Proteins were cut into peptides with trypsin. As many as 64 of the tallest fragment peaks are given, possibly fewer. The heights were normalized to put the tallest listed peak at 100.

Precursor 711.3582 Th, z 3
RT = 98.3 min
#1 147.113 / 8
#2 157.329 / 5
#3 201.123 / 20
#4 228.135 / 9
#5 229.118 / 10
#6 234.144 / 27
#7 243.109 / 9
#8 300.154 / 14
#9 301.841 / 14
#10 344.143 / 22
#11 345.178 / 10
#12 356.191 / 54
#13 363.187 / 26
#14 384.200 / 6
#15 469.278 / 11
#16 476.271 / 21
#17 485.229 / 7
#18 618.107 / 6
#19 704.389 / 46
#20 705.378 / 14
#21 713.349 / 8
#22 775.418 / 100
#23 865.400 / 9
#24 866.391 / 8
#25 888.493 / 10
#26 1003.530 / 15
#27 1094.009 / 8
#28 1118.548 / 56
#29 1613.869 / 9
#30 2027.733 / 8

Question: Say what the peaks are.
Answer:
y1	147.113
y2	234.144
y3	363.187
y4	476.271
y6	704.389
y7	775.418
y8	888.493
y9	1003.530
y10	1118.548
b2	228.135
b3	356.191
b4	469.278
b6	713.349
y3-18	345.178
int. LD-28	201.123
int. LD	229.118
int. NQ	243.109
int. DLA	300.154
int. LDD	344.143

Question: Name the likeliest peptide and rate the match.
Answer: INQIEDSTLDDLADLLESK (99%)

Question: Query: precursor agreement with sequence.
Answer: The calculated m/z equals 711.3584; accordingly, the error equals -0.2 ppm.